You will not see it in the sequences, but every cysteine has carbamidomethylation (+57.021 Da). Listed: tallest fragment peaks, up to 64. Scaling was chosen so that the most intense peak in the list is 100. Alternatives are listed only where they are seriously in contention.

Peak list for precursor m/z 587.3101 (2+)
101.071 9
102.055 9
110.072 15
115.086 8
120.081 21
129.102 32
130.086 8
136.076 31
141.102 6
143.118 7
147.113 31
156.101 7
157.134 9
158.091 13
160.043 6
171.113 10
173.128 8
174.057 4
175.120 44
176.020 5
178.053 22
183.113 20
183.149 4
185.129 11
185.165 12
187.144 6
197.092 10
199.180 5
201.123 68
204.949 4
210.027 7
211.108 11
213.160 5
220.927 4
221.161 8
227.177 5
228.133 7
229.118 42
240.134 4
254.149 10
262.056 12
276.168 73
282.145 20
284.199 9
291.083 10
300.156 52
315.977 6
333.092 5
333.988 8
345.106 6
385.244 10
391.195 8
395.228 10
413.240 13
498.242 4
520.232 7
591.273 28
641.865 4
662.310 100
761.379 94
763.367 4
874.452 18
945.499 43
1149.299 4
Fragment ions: 662.310 [y6] | 761.379 [y7] | 276.168 [y2] | 201.123 [a2] | 300.156 [b3] | 175.120 [y1] | 945.499 [y9] | 229.118 [b2] | 591.273 [y5] | 282.145 [b3-H2O] | 158.091 [y1-NH3] | 413.240 [b4] | 185.165 [internal LV-CO] | 185.129 [internal AL] | 211.108 [b2-H2O] | 385.244 [a4] | 395.228 [b4-H2O] | 171.113 [internal VA] | 157.134 [internal AL-CO] | 284.199 [internal VAL] | 102.055 [a1] | 391.195 [y3] | 143.118 [internal VA-CO] | 520.232 [y4] | 213.160 [internal LV]
Match: EVALVAAEDTR (99%)
Modified residues: none | Theoretical neutral mass: 1172.6037 Da | Mass error: +1.6 ppm | Precursor neutral mass: 1172.606 Da | Order not shown by the fragments: E1-V2

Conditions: The protease here was trypsin. The mass spectrometer was Orbitrap Fusion. These are deconvoluted peaks, so an ion of higher charge, the precursor included, can appear at its 1+ m/z.